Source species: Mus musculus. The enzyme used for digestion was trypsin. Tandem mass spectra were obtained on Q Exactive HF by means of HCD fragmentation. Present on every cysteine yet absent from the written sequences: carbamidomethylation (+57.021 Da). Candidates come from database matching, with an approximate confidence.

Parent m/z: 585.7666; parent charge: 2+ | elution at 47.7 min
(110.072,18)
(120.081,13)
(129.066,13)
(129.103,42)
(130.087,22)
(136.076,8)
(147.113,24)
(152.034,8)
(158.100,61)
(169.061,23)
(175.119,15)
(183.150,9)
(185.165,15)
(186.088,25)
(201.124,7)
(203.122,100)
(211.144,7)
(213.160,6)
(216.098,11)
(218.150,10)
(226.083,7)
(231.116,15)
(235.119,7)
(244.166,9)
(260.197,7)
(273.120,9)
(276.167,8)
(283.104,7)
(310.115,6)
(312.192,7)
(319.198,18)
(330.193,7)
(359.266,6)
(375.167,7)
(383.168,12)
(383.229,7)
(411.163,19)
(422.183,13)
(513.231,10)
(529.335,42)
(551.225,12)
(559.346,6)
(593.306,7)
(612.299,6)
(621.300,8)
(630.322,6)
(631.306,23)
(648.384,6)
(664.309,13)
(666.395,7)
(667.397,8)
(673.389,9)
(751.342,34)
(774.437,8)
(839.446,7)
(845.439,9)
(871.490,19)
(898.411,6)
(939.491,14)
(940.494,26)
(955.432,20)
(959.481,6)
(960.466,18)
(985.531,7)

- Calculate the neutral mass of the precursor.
  1169.519 Da, found by subtracting 1.00728 from the m/z and multiplying the difference by 2.

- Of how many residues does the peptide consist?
  The peptide is 10 residues long.

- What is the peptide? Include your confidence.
  TNGFSLESCR
Match probability: 0.99

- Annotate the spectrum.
  y1 (175.119), y3 (422.183), y4 (551.225), y5 (664.309), y6 (751.342), y7 (898.411), y8 (955.432), b2 (216.098), b3 (273.120), imm. F (120.081)

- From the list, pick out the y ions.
  y1, y3, y4, y5, y6, y7 and y8.

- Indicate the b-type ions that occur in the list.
  b2 and b3.

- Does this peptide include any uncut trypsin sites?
  Missed sites: 0.